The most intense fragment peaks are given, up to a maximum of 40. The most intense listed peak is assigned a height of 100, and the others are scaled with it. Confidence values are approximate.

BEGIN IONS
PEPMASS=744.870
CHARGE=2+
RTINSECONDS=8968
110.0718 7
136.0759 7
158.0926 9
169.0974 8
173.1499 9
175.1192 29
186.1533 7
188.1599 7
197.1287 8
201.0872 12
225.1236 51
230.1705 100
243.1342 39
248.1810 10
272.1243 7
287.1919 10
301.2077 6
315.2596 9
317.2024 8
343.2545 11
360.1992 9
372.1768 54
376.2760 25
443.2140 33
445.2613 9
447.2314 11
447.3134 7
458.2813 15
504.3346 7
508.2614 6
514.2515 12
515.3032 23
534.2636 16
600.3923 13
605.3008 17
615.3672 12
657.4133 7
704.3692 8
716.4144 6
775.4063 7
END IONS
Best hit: (+42.01)-SIEAAEAAVASSGQR
How sure: 0.99
Formula: C60H101N19O25
Calculated monoisotopic mass: 1487.7216 Da
Explained intensity: 48%
Bond coverage: 11 of 14
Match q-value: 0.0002
Protein match: aspartate--tRNA ligase (EMIHUDRAFT_415539, R1EM78)
Protein positions: 2-16
Observed mass: 1487.725 Da
Order taken from the database: S1-I2, E6-A7, G13-Q14
Marked peaks:
ion	m/z
y1-NH3	158.0926
y1	175.1192
EA internal	201.0872
b2-H2O	225.1236
b2	243.1342
EAA internal	272.1243
y3	360.1992
b3	372.1768
b4	443.2140
y4	447.2314
b5	514.2515
y5	534.2636
y6	605.3008
y7	704.3692
y8	775.4063

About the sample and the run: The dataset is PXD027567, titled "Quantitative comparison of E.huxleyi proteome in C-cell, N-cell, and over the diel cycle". Sample organism: Emiliania huxleyi. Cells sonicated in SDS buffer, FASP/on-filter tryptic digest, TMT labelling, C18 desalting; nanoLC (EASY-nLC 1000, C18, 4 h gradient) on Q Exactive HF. Proteolysis was carried out with trypsin. Tandem mass spectra were obtained on Q Exactive HF by means of HCD fragmentation.